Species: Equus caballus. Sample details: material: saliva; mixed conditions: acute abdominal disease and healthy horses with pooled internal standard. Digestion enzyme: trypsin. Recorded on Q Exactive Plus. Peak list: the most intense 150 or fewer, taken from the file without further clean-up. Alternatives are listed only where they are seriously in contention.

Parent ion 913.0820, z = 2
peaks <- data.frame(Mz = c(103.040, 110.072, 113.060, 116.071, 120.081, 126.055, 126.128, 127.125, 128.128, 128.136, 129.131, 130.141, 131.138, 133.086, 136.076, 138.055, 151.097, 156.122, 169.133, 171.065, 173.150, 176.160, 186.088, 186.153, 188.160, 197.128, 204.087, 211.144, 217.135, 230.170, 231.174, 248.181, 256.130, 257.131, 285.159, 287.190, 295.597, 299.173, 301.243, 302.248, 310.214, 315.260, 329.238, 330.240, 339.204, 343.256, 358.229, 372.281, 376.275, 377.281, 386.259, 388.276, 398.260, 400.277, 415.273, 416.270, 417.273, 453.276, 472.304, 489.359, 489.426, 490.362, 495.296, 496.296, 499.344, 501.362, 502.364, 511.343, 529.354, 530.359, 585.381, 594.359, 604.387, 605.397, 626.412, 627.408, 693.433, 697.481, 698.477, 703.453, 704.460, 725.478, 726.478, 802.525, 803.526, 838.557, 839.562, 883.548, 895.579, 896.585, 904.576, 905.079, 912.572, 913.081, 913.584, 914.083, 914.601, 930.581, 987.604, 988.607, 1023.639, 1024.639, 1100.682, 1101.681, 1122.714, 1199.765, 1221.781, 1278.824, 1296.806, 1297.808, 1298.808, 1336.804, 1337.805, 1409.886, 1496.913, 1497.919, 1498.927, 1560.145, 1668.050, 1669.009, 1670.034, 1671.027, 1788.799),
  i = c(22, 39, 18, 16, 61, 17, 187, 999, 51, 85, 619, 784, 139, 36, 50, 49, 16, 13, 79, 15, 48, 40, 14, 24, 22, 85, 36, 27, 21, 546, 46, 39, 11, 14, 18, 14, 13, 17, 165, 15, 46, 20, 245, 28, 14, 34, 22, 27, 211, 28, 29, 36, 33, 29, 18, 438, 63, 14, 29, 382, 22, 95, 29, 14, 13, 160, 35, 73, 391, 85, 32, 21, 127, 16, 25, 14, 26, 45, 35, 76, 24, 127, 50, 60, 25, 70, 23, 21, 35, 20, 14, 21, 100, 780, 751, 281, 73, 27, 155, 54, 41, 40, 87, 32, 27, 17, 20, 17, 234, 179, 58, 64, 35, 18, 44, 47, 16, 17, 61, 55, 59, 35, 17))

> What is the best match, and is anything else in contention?
[TMT6plex]-VSLPVIGQVVDLK[TMT6plex]
Confidence: 99%
Also possible: -

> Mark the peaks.
127.125 [tag reporter], 130.141 [tag reporter], 913.081 [prec++], 913.584 [prec++ iso1], 129.131 [tag reporter], 230.170 [intact tag], 416.270 [b2], 529.354 [b3], 489.359 [y2], 914.083 [prec++ iso2], 329.238 [b1], 1296.806 [y10], 376.275 [y1], 126.128 [tag reporter], 1297.808 [y10 iso1], 301.243 [a1], 501.362 [a3], 987.604 [y7], 131.138 [tag reporter], 604.387 [y3], 725.478 [b5], 490.362 [y2 iso1], 1100.682 [y8], 197.128 [PV internal], 128.136 [tag reporter], 530.359 [b3 iso1], 169.133 [PV-CO internal], 703.453 [y4], 511.343 [b3-H2O], 838.557 [b6], 1336.804 [b11], 417.273 [b2 iso1], 802.525 [y5], 1298.808 [y10 iso2], 988.607 [y7 iso1], 128.128 [tag reporter], 726.478 [b5 iso1], 1497.919 [y12 iso1], 231.174 [intact tag iso1], 310.214 [LPV internal], 697.481 [a5], 1496.913 [y12], 1023.639 [b8], 1024.639 [b8 iso1], 388.276 [a2], 895.579 [b7], 1337.805 [b11 iso1], 502.364 [a3 iso1], 398.260 [b2-H2O], 1101.681 [y8 iso1], 495.296 [PVIGQ internal], 330.240 [b1 iso1], 377.281 [y1 iso1], 211.144 [LP internal], 1122.714 [b9], 930.581 [y6], 626.412 [b4], 803.526 [y5 iso1], 704.460 [y4 iso1], 839.562 [b6 iso1], 905.079 [prec-NH3++ iso1], 594.359 [PVIGQV internal], 1221.781 [b10], 896.585 [b7 iso1], 1409.886 [y11], 299.173 [IGQ internal], 1199.765 [y9], 1498.927 [y12 iso2], 302.248 [a1 iso1], 904.576 [prec-NH3++], 186.088 [GQ internal], 496.296 [PVIGQ internal iso1]

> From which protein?
BPI fold containing family A member 2 (BPIFA2, F7DU87), residues 135 to 147; number of other genes with the same peptide: 1.